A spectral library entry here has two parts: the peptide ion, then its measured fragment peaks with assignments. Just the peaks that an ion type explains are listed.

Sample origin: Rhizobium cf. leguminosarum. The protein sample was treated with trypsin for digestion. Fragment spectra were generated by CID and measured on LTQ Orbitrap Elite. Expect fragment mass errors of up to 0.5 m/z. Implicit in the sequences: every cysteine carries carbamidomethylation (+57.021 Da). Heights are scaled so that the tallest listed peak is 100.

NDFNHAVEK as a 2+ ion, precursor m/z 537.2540
229.85 26 b2
257.99 36 y2-H2O
275.93 36 y2
375.04 21 y3
376.99 28 b3
422.60 100 y7++
446.11 44 y4
480.10 84 y8++
491.09 15 b4
583.22 46 y5
628.12 18 b5
697.33 73 y6
698.15 22 y6 isotope
699.27 32 b6
798.29 55 b7
799.29 25 b7 isotope
844.34 71 y7
910.37 14 b8-NH3
927.38 49 b8
928.30 27 b8 isotope
Confidence: firm, 99%